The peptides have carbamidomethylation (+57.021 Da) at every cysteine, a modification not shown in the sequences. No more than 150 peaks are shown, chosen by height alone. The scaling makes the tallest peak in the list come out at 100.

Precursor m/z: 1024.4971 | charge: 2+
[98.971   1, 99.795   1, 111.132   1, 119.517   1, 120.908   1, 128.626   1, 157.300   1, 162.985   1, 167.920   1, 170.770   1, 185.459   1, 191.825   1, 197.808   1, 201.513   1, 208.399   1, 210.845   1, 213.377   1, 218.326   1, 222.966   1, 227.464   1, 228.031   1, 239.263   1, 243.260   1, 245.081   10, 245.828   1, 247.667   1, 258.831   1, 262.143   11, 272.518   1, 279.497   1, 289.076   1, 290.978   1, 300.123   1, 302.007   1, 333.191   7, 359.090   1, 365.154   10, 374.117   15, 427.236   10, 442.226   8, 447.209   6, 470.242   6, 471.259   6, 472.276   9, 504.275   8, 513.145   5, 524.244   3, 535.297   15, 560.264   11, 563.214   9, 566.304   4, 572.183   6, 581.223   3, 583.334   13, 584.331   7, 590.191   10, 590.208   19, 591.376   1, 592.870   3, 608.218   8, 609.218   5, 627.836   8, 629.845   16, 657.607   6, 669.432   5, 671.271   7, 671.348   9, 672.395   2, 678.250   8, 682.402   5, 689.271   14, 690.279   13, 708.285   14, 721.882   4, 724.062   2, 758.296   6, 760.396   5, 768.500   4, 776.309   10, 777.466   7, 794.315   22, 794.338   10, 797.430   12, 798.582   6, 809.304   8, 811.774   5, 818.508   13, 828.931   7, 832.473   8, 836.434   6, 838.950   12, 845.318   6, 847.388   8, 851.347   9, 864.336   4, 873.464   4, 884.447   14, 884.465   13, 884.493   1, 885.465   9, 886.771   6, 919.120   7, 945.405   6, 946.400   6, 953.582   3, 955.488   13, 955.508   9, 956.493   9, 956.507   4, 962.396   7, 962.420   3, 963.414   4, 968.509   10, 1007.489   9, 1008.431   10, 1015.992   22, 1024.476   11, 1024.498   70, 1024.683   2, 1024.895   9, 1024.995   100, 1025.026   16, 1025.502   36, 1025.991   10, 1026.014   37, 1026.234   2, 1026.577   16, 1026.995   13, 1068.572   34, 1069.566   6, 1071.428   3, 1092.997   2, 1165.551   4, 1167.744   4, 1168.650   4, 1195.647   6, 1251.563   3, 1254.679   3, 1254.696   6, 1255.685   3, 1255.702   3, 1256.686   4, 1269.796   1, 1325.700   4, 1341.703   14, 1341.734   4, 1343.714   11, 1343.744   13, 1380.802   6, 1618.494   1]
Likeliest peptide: DEEFSVSSVLASDVIHASR (firm, 99%)
Theoretical neutral mass: 2046.9858 Da
Matched intensity: 45%
Backbone bonds with an ion: 13 of 18
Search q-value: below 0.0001
Protein: Serine/threonine-protein kinase MRCK alpha (CDC42BPA, Q5VT25)
Protein positions: 1138-1156
Order not shown by the fragments: D1-E2, F4-S5, S8-V9, A17-R19
Marked peaks: b2 (245.081), y3 (333.191), b3 (374.117), y4 (470.242), y5-NH3 (566.304), y5 (583.334), b5-H2O (590.208), b5 (608.218), b5 isotope (609.218), y12++ (627.836), y13++ (671.348), y6 (682.402), b6-H2O (689.271), b6-H2O isotope (690.279), b7-H2O (776.309), b7 (794.315), y7 (797.430), y16-H2O++ (828.931), y8 (884.465), y8 isotope (885.465), y9 (955.488), y9 isotope (956.493), b9-H2O (962.420), parent-NH3++ (1015.992), parent++ (1024.498), parent++ isotope (1024.995), parent++ 2nd isotope (1025.502), y10 (1068.572), y10 isotope (1069.566), b12 (1251.563), y12 (1254.679), y12 isotope (1255.685), y12 2nd isotope (1256.686), y13 (1341.703)

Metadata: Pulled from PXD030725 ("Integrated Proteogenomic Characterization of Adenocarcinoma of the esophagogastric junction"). Biological source: Homo sapiens. The sample: material: esophagogastric junction tissue. Enzyme: trypsin. Instrument | autoflex.